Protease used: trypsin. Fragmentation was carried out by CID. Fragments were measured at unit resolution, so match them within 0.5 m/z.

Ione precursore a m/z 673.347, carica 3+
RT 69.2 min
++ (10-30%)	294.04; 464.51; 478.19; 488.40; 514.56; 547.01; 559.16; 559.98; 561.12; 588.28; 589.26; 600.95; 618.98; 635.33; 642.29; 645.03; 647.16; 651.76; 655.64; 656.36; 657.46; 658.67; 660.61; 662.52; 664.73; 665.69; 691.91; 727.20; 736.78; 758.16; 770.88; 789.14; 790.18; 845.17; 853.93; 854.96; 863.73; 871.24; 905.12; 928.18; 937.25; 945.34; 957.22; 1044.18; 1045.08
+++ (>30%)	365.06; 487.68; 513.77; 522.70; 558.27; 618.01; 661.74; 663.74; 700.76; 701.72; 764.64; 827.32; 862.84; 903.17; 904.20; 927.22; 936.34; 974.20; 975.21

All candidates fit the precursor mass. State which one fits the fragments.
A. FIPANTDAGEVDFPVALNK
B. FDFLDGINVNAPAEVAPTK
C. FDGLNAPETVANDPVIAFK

Result: C, FDGLNAPETVANDPVIAFK. Matches among the b and y ions: 2 for A, 2 for B and 15 for C.

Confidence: 0.99
Peak labels:
ion	m/z
y(2)	294.04
y(3)	365.06
y(4)	478.19
y(9)++	487.68
b(10)-H2O++	513.77
b(10)++	522.70
b(5)	547.01
b(11)++	558.27
b(6)-NH3	600.95
b(6)	618.01
b(6) iso1	618.98
b(13)-H2O++	663.74
y(13)++	700.76
b(15)++	770.88
y(7)	789.14
y(7) iso1	790.18
b(16)++	827.32
b(17)++	862.84
y(8)	903.17
y(8) iso1	904.20
b(18)++ or y(18)++	936.34
b(9)	945.34
y(9)	974.20
y(9) iso1	975.21
b(10)	1044.18
b(10) iso1	1045.08